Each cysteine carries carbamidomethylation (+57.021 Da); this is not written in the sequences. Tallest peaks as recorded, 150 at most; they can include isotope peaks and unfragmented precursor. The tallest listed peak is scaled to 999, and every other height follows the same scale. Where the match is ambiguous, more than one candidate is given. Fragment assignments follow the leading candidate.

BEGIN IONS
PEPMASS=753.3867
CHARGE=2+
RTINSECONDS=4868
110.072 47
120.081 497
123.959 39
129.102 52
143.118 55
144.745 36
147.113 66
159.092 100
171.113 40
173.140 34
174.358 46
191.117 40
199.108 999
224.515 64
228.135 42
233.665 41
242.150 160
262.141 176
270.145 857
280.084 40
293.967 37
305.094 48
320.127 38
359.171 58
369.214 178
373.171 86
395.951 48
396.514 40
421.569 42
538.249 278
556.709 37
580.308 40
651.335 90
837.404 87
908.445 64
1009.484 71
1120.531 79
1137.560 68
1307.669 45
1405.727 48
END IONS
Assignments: 147.113 = y1 +K, 262.141 = y2 +D, 538.249 = y4 +FE, 651.335 = y5 +I, 837.404 = y6 +W, 908.445 = y7 +A, 1009.484 = y8 +T, 1137.560 = y9 +Q, 1307.669 = y11 +AV, 199.108 = b2 +[+27.9949]-VA, 270.145 = b3 +A, 369.214 = b4 +V, 129.102 = y1-H2O, 373.171 = y3-H2O, 1120.531 = y9-NH3, 580.308 = b6-H2O, 171.113 = a2, 242.150 = a3, 228.135 = int VQ, 359.171 = int TAW, 120.081 = imm F, 159.092 = imm W
Candidate peptides: {"[+27.9949]-VAAVQTAWIFEDK": "85%"}
Mods: formylation on the N-terminus
Theoretical neutral mass: 1504.7562 Da
Precursor error: +1.8 ppm
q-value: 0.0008
Source protein: Aminopeptidase (SMACR_00380, A0A8S8ZP02)
Protein positions: 712-724
Protein's organism: Sordaria macrospora

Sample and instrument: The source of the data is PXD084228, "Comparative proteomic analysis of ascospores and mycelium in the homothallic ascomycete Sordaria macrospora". The sample comes from Sordaria macrospora. Recorded for this sample: genotype: wild type; medium: SWG medium. Digestion enzyme: trypsin. The peptide ions were fragmented by HCD; the mass spectrometer was Q Exactive HF.